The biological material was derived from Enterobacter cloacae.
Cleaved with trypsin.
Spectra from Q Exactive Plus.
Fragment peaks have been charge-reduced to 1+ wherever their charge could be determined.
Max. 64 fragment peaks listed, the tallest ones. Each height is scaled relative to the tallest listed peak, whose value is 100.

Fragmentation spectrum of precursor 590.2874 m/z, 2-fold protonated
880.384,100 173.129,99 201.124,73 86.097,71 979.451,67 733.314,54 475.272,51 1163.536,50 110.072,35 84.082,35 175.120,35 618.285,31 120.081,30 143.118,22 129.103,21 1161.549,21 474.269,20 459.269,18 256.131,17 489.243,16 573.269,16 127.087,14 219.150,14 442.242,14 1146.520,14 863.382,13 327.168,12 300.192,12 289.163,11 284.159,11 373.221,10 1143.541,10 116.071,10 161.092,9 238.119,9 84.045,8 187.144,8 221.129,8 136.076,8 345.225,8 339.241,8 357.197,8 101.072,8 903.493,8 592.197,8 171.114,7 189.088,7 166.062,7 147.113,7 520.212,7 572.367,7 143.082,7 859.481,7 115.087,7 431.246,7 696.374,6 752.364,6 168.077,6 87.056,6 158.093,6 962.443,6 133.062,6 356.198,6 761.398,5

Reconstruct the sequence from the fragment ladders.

The neutral mass is 1178.560 Da for the 2+ precursor at m/z 590.2874.

y series, C-terminal residue first, counted from water plus a proton (19.018):
y1 175.120: +156.102 = R
y2 289.163: +114.043 = N
y4 489.243: +200.080 = a gap (could be A + E, in either order)
y5 618.285: +129.042 = E
y6 733.314: +115.029 = D
y7 880.384: +147.070 = F
y8 979.451: +99.067 = V
MH+ exceeds the last y ion by 200.12, corresponding to a gap (could be L/I + S, or T + V, in either order)

b ions: N-terminus first, starting mass one proton (1.007):
b2 201.124: +200.117 = a gap (could be L/I + S, or T + V, in either order)
b3 300.192: +99.068 = V

Sequence with mass gaps: [200.117 Da]VFDE[200.080 Da]NR.

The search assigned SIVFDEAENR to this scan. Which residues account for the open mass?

SI accounts for the 200.117 gap (calc. 200.116).
AE accounts for the 200.080 gap (calc. 200.080).
Its calculated mass is 1178.557 Da, and the precursor gives 1178.560.

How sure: very high, 99%
Ion assignments: {"E-18 immonium": 84.045, "L/I immonium": 86.097, "N immonium": 87.056, "F immonium": 120.081, "y1-17": 158.093, "a2": 173.129, "y1": 175.120, "b2": 201.124, "y2": 289.163, "b3": 300.192, "y4": 489.243, "y5": 618.285, "y6": 733.314, "y7": 880.384, "y8": 979.451}